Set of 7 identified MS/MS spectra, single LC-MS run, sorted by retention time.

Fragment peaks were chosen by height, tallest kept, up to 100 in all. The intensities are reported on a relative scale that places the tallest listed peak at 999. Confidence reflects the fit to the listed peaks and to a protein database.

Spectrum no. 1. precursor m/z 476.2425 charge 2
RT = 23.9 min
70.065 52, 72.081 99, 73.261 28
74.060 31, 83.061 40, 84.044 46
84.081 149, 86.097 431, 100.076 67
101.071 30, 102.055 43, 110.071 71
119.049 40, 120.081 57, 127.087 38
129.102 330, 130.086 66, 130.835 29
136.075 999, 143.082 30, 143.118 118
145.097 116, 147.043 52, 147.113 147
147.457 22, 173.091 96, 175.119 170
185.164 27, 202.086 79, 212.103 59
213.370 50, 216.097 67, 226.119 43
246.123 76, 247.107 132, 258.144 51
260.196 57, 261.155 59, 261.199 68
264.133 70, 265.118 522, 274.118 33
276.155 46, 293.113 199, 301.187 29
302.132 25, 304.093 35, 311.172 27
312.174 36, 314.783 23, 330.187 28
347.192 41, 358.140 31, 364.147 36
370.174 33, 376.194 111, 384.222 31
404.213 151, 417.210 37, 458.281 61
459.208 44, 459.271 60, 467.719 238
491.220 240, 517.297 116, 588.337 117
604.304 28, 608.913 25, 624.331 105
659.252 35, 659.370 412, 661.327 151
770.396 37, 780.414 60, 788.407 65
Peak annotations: 147.113: y_1 | 276.155: y_2 | 347.192: y_3 | 404.213: y_4 | 517.297: y_5 | 588.337: y_6 | 659.370: y_7 | 330.187: y_7++ | 788.407: y_8 | 293.113: b_2 | 364.147: b_3 | 129.102: y_1-H2O | 130.086: y_1-NH3 | 258.144: y_2-H2O | 770.396: y_8-H2O | 265.118: a_2 | 143.082: internal AA | 84.044: imm. E-H2O | 84.081: imm. K-NH3 | 86.097: imm. L/I | 102.055: imm. E | 136.075: imm. Y
Rank 1: YEAALGAEK (secure)
Modified residues: none
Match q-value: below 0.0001

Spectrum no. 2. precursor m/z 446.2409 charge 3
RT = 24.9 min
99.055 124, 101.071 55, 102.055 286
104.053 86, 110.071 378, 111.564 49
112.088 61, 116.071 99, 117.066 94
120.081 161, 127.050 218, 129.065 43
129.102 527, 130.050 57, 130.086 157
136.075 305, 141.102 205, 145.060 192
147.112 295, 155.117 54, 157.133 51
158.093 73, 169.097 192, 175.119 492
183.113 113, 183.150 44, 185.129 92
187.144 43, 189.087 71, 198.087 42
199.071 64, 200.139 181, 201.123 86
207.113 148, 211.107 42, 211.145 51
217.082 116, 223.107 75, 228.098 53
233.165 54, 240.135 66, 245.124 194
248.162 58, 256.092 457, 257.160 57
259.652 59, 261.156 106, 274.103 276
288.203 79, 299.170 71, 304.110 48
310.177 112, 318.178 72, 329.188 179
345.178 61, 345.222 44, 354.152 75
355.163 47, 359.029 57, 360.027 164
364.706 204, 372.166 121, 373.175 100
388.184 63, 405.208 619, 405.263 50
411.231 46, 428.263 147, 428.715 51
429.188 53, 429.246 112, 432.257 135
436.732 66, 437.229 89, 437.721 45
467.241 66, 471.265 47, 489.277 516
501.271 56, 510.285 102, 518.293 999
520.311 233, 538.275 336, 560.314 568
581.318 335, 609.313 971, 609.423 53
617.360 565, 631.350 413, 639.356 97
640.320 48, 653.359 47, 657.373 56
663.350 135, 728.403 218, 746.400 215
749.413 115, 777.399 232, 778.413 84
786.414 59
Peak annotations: 175.119: y_1 | 345.222: y_3 | 432.257: y_4 | 489.277: y_5 | 560.314: y_6 | 631.350: y_7 | 728.403: y_8 | 364.706: y_8++ | 467.241: b_3 | 538.275: b_4 | 609.313: b_5 | 777.399: b_7 | 158.093: y_1-NH3 | 257.160: y_2-NH3 | 471.265: y_5-H2O | 510.285: a_4 | 581.318: a_5 | 240.135: internal AAP | 112.088: imm. R-NH3 | 120.081: imm. F | 136.075: imm. Y
Rank 1: RFYAAPAAGSAVR (secure)
Modified residues: none
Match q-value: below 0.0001

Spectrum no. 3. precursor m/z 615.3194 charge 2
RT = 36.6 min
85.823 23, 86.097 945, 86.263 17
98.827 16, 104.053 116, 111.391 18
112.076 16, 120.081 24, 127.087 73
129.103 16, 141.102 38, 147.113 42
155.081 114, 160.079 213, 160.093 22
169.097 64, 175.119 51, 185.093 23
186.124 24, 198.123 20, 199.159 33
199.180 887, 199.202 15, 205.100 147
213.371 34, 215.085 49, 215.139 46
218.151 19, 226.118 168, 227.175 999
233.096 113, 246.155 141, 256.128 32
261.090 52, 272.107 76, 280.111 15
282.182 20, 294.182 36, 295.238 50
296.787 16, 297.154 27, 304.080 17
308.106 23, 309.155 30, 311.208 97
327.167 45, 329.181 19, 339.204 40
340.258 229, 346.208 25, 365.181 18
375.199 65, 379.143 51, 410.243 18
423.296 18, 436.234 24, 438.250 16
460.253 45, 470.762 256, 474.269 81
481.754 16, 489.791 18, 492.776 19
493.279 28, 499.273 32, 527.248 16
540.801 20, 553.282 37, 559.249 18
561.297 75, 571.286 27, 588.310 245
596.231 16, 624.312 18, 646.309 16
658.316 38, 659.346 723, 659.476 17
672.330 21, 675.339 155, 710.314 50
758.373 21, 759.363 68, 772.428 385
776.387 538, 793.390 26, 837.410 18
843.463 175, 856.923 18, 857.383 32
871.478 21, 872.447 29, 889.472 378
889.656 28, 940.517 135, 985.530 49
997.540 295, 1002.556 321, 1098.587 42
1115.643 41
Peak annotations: 175.119: y_1 | 246.155: y_2 | 375.199: y_3 | 474.269: y_4 | 588.310: y_5 | 659.346: y_6 | 772.428: y_7 | 843.463: y_8 | 940.517: y_9 | 470.762: y_9++ | 997.540: y_10 | 499.273: y_10++ | 1098.587: y_11 | 233.096: b_2 | 571.286: b_6 | 215.085: b_2-H2O | 272.107: b_3-H2O | 553.282: b_6-H2O | 624.312: b_7-H2O | 205.100: a_2 | 127.087: internal GP-CO | 141.102: internal PA-CO | 155.081: internal GP | 169.097: internal PA | 226.118: internal GPA | 256.128: internal TGP | 282.182: internal PAL | 327.167: internal TGPA | 339.204: internal GPAL | 86.097: imm. L/I | 104.053: imm. M
Rank 1: MTGPALANVEAR (secure)
Modified residues: none
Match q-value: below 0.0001
Further peaks fit a co-eluting peptide: ILIITNTNQAK [z=2] - 147.113: y_1 | 218.151: y_2 | 227.175: b_2 | 340.258: b_3 | 346.208: y_3 | 460.253: y_4 | 561.297: y_5 | 675.339: y_6 | 776.387: y_7 | 889.472: y_8 | 1002.556: y_9 | 1115.643: y_10

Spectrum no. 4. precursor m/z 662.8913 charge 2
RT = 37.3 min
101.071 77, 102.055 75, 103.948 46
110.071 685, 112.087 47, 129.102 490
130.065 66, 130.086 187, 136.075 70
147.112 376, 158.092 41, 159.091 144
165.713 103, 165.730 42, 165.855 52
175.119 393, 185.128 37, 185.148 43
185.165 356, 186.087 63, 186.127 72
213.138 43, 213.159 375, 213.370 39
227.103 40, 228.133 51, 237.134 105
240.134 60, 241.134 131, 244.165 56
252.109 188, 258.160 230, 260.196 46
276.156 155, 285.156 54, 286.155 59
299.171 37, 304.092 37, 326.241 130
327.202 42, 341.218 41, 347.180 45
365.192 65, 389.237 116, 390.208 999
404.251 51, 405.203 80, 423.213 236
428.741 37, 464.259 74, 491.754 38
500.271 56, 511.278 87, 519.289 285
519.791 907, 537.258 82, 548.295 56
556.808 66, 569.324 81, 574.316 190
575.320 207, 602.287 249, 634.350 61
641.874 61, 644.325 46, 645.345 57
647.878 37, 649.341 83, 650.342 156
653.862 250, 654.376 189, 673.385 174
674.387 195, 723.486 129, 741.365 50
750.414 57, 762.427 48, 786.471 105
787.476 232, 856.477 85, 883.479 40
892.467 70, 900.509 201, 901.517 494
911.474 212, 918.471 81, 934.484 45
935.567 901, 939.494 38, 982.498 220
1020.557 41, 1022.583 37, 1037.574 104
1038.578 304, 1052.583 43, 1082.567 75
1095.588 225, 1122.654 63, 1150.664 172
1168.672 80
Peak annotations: 175.119: y_1 | 390.208: y_3 | 602.287: y_5 | 500.271: y_9++ | 556.808: y_10++ | 213.159: b_2 | 326.241: b_3 | 723.486: b_7 | 935.567: b_9 | 1022.583: b_10 | 1150.664: b_11 | 158.092: y_1-NH3 | 286.155: y_2-NH3 | 741.365: y_6-NH3 | 911.474: y_8-NH3 | 982.498: y_9-NH3 | 491.754: y_9-NH3++ | 1095.588: y_10-NH3 | 548.295: y_10-NH3++ | 185.165: a_2 | 1122.654: a_11 | 654.376: prec-NH3++ | 341.218: internal VLAG | 101.071: imm. Q | 112.087: imm. R-NH3
Rank 1: IVLAGLRPDSQR (secure)
Modified residues: none
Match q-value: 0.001
Further peaks fit a co-eluting peptide: WVHNIVGQIEK [z=2] - 147.112: y_1 | 276.156: y_2 | 389.237: y_3 | 423.213: b_3 | 537.258: b_4 | 574.316: y_5 | 650.342: b_5 | 673.385: y_6 | 786.471: y_7 | 900.509: y_8 | 934.484: b_8 | 1037.574: y_9

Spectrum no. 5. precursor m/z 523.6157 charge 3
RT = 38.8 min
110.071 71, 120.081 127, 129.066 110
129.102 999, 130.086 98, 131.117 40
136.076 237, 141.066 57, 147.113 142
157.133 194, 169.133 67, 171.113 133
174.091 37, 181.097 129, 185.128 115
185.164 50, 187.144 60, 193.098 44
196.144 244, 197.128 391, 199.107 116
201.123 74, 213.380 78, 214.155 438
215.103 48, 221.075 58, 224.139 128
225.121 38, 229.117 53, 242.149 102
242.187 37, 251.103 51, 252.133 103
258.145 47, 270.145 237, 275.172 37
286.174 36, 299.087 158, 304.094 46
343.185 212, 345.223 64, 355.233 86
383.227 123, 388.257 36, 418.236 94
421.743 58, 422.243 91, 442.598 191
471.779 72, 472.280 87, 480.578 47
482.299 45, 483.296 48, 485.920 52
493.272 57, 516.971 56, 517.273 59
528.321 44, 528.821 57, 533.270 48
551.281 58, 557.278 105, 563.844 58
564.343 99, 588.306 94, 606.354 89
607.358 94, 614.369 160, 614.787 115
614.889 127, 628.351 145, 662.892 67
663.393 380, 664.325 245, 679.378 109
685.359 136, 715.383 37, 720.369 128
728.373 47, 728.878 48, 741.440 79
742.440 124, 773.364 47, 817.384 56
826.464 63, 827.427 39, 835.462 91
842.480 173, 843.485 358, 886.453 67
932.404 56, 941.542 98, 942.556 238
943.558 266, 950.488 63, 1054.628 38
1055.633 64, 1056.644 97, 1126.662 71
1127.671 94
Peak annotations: 147.113: y_1 | 422.243: y_3 | 551.281: y_4 | 679.378: y_5 | 835.462: y_7 | 418.236: y_7++ | 950.488: y_8 | 557.278: y_9++ | 614.787: y_10++ | 664.325: y_11++ | 728.373: y_12++ | 485.920: y_12+++ | 242.187: b_2 | 129.102: y_1-H2O | 130.086: y_1-NH3 | 533.270: y_4-H2O | 120.081: imm. F | 136.076: imm. Y | 728.878: y_12++ isotope
Rank 1: LKVDYDGVKEQFK (probable)
Modified residues: none
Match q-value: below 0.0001
Further peaks fit a co-eluting peptide: KLTEEDGLPAGDLGR [z=3] - 345.223: y_3 | 517.273: y_5 | 588.306: y_6 | 685.359: y_7 | 773.364: b_7 | 886.453: b_8

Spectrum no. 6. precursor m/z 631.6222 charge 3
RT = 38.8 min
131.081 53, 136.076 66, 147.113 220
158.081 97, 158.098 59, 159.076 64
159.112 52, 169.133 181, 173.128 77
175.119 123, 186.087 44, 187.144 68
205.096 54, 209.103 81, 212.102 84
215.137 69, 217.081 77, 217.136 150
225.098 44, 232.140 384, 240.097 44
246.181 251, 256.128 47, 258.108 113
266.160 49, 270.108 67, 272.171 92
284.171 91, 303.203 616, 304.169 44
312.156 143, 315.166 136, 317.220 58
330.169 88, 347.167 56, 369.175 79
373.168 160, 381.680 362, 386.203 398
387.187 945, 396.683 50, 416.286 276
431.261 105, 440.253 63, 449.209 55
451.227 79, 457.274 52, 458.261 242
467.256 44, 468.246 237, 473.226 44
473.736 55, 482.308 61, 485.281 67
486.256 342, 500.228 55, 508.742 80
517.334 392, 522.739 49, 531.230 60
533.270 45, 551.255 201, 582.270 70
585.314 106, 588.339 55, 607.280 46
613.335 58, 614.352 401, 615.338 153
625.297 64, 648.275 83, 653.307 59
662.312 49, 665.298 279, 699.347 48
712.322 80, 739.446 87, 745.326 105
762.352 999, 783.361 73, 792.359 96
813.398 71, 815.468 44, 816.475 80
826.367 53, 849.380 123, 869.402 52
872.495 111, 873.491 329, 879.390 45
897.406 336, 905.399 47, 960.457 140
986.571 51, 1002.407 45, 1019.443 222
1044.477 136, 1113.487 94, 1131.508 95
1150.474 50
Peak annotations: 175.119: y_1 | 232.140: y_2 | 347.167: y_3 | 551.255: y_5 | 665.298: y_6 | 762.352: y_7 | 381.680: y_7++ | 849.380: y_8 | 159.076: b_2 | 625.297: b_6 | 712.322: b_7 | 783.361: b_8 | 897.406: b_9 | 449.209: b_9++ | 1044.477: b_10 | 522.739: b_10++ | 1131.508: b_11 | 648.275: y_6-NH3 | 745.326: y_7-NH3 | 373.168: y_7-NH3++ | 582.270: y_11-H2O++ | 270.108: b_3-H2O | 607.280: b_6-H2O | 879.390: b_9-H2O | 1113.487: b_11-H2O | 131.081: a_2
Rank 1: ASELSHSANFSPNGFDGR (secure)
Modified residues: none
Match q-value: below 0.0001

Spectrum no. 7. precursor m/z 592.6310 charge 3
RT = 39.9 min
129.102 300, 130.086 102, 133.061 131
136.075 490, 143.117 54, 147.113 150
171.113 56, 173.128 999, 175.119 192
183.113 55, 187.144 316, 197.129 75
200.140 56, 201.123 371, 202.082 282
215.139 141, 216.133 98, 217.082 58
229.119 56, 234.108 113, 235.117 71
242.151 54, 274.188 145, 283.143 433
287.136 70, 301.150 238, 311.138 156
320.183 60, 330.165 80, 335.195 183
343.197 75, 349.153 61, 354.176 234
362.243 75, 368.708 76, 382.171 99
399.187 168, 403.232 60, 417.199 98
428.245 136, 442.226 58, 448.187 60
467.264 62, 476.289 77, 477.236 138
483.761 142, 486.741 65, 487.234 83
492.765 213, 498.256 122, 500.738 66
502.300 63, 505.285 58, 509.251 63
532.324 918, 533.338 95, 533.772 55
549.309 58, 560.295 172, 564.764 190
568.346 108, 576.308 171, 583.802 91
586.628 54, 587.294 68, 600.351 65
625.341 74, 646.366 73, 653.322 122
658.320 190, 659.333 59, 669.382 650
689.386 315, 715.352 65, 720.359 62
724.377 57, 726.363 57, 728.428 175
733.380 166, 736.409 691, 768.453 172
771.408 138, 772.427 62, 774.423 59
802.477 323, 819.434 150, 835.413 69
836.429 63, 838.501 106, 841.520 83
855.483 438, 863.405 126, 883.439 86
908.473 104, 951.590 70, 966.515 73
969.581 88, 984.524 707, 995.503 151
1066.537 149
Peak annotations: 175.119: y_1 | 587.294: y_5 | 658.320: y_6 | 771.408: y_7 | 908.473: y_8 | 995.503: y_9 | 498.256: y_9++ | 1066.537: y_10 | 533.772: y_10++ | 733.380: y_14++ | 311.138: b_2 | 382.171: b_3 | 724.377: y_14-H2O++ | 283.143: a_2 | 354.176: a_3 | 586.628: prec-H2O+++ | 136.075: imm. Y
Rank 1: FYANTLASHIANSNPR (secure)
Modified residues: none
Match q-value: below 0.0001

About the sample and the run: Origin (species): Maribacter sp. MAR_2009_72. Cells pelleted, bead-beating lysis, short SDS-PAGE run, in-gel trypsin digestion, C18 desalting; EASY-nLC 1200 with self-packed C18 column, 85 min gradient, Q Exactive HF data-dependent top 15 acquisition, label-free quantification. Experimental condition: strain: MAR_2009_72 (DSM 29384); material: cells; medium: HaHa_100V with 0.3 g/L casamino acids; treatment: galactose; dose: 2 g/L; time: harvest at OD600 0.25. Digestion: trypsin. Instrument used: Q Exactive HF. Fragmentation used: HCD.